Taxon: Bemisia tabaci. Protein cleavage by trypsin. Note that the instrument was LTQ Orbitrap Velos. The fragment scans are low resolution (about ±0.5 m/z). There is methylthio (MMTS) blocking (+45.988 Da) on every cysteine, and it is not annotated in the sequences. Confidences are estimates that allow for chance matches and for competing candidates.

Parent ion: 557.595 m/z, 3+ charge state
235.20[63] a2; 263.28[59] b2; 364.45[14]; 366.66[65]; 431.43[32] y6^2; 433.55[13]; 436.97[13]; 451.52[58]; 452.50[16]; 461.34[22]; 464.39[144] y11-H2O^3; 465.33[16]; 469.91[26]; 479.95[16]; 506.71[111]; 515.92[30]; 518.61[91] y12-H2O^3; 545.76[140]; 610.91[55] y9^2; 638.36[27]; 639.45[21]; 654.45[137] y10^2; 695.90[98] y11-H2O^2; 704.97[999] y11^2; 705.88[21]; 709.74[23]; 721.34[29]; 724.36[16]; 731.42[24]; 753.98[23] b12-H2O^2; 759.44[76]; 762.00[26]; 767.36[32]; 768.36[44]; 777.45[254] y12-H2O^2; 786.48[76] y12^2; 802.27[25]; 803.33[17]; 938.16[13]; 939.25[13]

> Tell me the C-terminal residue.
Lysine [K].

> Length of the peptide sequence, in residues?
13 residues in total.

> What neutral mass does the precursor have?
1669.763 Da, which is the difference m/z − 1.00728 multiplied by 3.

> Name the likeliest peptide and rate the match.
VYTSLCPHYWVEK, probability 99%

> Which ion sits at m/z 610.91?
m/z 610.91: y9^2, the last 9 residues (LCPHYWVEK), charge 2+.

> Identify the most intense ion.
The ion observed at m/z 704.97 is y11^2. It represents the last 11 residues (TSLCPHYWVEK), charge 2+.

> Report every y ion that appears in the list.
y6, y9, y10, y11 and y12.